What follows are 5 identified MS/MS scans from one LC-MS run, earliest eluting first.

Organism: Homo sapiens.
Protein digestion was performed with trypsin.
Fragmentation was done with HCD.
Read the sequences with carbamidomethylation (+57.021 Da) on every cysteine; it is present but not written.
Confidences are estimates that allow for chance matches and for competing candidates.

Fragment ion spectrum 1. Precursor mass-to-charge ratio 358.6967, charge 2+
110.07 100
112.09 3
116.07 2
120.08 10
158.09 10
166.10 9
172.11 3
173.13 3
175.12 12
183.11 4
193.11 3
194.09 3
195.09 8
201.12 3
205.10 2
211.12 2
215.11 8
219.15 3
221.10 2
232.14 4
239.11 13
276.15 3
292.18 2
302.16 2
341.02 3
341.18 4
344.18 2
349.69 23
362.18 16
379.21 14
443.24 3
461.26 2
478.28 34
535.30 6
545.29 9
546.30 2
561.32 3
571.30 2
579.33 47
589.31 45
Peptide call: HTVFGR (confident, 99%)
Mods: none
Formula: C32H49N11O8
Error: +3.2 ppm
Order taken from the database: none
Peak identities: H immonium at 110.07; R-NH3 immonium at 112.09; F immonium at 120.08; y1-NH3+ at 158.09; int(TV-CO) at 173.13; y1+ at 175.12; int(TV-H2O) at 183.11; int(TV) at 201.12; int(FG) at 205.10; y2-NH3+ at 215.11; b2-H2O+ at 221.10; y2+ at 232.14; b2+ at 239.11; precursor-H2O++ at 349.69; y3-NH3+ at 362.18; y3+ at 379.21; y4-NH3+ at 461.26; y4+ at 478.28; y5-H2O+ at 561.32; y5+ at 579.33

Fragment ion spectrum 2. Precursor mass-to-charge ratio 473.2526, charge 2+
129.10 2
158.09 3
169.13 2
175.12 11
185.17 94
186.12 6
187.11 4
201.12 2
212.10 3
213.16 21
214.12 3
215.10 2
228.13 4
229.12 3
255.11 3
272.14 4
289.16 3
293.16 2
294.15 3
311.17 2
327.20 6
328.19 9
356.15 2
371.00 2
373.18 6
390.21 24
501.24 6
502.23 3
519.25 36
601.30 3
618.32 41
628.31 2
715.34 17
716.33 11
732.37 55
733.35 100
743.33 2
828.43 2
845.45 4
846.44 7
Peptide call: VIN(+0.98)VETNR (probable, 90%)
Mods: deamidation on N3
Formula: C39H68N12O15
Error: -2.2 ppm
From protein: Peptidylprolyl isomerase domain and WD repeat-containing protein 1 (PPWD1, Q96BP3)
Order taken from the database: none
Peak identities: y1-NH3+ at 158.09; y1+ at 175.12; a2+ at 185.17; int(N(+0.98)V-CO) at 187.11; int(IN(+0.98)-CO) at 201.12; b2+ at 213.16; int(N(+0.98)V) at 215.10; int(IN(+0.98)) at 229.12; y2-NH3+ at 272.14; y2+ at 289.16; b3+ at 328.19; y3-NH3+ at 373.18; y3+ at 390.21; y4-H2O+ at 501.24; y4-NH3+ at 502.23; y4+ at 519.25; y5-NH3+ at 601.30; y5+ at 618.32; y6-H2O+ at 715.34; y6+ at 733.35; y7-H2O+ at 828.43; y7+ at 846.44

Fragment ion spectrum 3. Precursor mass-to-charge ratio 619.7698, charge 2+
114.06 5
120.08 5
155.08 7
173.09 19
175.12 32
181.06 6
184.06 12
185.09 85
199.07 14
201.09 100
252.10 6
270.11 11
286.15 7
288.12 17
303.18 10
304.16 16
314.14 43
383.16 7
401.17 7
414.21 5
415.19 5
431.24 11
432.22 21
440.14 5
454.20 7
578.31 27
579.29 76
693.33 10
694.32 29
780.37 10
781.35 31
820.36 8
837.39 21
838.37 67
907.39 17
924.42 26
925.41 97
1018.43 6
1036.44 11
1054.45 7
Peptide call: (+43.01)-AAESGSDFQQR (probable, 90%)
Mods: carbamylation on the N-terminus
Formula: C49H75N17O21
Error: -5.9 ppm
From protein: Peptidylprolyl isomerase domain and WD repeat-containing protein 1 (PPWD1, Q96BP3)
Order taken from the database: A1-E3
Peak identities: F immonium at 120.08; y1+ at 175.12; int(AES-H2O) at 270.11; int(AES) at 288.12; y2+ at 303.18; y3-NH3+ at 414.21; y3+ at 431.24; y8-NH3++ at 454.20; y4+ at 578.31; y5+ at 693.33; y6+ at 780.37; y7-NH3+ at 820.36; y7+ at 837.39; y8-NH3+ at 907.39; y8+ at 924.42; y9-NH3+ at 1036.44

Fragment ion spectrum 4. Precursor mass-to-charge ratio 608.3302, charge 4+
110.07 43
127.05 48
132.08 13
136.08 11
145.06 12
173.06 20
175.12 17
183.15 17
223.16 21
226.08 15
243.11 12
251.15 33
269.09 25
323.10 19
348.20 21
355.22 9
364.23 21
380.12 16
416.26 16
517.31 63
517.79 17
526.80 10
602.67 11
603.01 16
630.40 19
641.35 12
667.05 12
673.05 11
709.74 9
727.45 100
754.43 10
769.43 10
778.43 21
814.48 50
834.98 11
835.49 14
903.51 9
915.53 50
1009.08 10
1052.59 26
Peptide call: GDNQPLHIFDKLHTSPLTQIR (confident, 99%)
Mods: none
Formula: C108H172N32O32
Error: +4.2 ppm
From protein: Peptidylprolyl isomerase domain and WD repeat-containing protein 1 (PPWD1, Q96BP3)
Order taken from the database: G1-D2, N3-L6, F9-L12, Q19-I20
Peak identities: H immonium at 110.07; a2+ at 145.06; b2+ at 173.06; y1+ at 175.12; int(LH-CO) at 223.16; int(NQ) at 243.11; int(LH) at 251.15; b3-H2O+ at 269.09; int(PLH) at 348.20; y6-H2O++ at 355.22; y6++ at 364.23; y3+ at 416.26; y4+ at 517.31; y9-H2O++ at 517.79; y9++ at 526.80; y15+++ at 602.67; y15+++ isotope at 603.01; y5+ at 630.40; y6+ at 727.45; y13-H2O++ at 769.43; y13++ at 778.43; y7+ at 814.48; y14++ at 834.98; y14++ isotope at 835.49; y15++ at 903.51; y8+ at 915.53; y9+ at 1052.59

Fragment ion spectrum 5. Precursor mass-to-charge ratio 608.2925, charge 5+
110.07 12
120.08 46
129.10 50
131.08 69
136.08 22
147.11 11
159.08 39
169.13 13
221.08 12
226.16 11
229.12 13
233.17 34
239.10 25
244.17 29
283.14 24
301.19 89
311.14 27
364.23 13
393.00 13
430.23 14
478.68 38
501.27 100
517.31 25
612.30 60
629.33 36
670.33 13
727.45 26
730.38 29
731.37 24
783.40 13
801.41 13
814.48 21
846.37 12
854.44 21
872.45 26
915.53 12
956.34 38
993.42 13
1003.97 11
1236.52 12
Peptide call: SADSDRDVFNEKPSKEEVMAATQAEGPK with an M+1 precursor (probable, 90%)
Mods: none
Formula: C126H202N36O49S
From protein: Peptidylprolyl isomerase domain and WD repeat-containing protein 1 (PPWD1, Q96BP3)
Order taken from the database: S1-A2, D3-V8, N10-E11, K12-M19
Peak identities: F immonium at 120.08; y1-H2O+ at 129.10; a2+ at 131.08; y1+ at 147.11; b2+ at 159.08; y2-H2O+ at 226.16; int(EV) at 229.12; y2+ at 244.17; y3+ at 301.19; y4+ at 430.23; y5+ at 501.27; y6-NH3+ at 612.30; y6+ at 629.33; y7+ at 730.38; y8-H2O+ at 783.40; y8+ at 801.41; b8+ at 846.37; y9-H2O+ at 854.44; y9+ at 872.45; b9+ at 993.42; b11+ at 1236.52